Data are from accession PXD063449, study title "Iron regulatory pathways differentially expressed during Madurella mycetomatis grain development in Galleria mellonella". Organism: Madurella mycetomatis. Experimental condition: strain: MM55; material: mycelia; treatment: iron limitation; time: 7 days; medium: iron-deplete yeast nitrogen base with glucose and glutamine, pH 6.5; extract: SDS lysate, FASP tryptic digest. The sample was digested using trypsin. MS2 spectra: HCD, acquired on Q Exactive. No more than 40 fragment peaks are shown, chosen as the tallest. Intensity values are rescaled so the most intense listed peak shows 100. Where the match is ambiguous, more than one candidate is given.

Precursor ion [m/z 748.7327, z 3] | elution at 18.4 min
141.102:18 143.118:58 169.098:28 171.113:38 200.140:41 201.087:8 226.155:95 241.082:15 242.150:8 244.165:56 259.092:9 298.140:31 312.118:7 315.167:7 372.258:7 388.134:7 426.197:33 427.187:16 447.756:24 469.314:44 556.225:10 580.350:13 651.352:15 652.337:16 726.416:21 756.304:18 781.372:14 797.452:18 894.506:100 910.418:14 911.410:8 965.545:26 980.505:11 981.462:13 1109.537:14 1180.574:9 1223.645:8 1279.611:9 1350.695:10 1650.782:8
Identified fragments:
* 244.165 = y2
* 372.258 = y3
* 469.314 = y4
* 726.416 = y6
* 797.452 = y7
* 894.506 = y8
* 447.756 = y8 2+
* 965.545 = y9
* 171.113 = b2
* 242.150 = b3
* 1350.695 = b13
* 226.155 = y2-H2O
* 580.350 = y5-NH3
* 143.118 = a2
* 141.102 = internal-PA-CO
* 169.098 = internal-PA
* 200.140 = internal-AK
* 201.087 = internal-AE
* 241.082 = internal-EE-H2O
* 259.092 = internal-EE
* 298.140 = internal-PAE
* 388.134 = internal-EEE
* 426.197 = internal-PAEQ
* 556.225 = internal-PAEEE
Candidates:
1. AVAKPKPAEEEEAPAEQPKPK, firm, 99%
Modifications: none | Chemical formula: C99H162N26O33 | Theoretical neutral mass: 2243.1798 Da | Precursor error: -1.6 ppm | Matched intensity: 79% | Cleavages seen: 9 of 20 | From protein: Elongation factor 1-gamma 1 (MMYC01_204766, A0A175W7C5) | Organism: Madurella mycetomatis | Measured neutral mass: 2243.176 Da | Stretches of unproven order: A1-V2, K4-E12, E16-Q17, P20-K21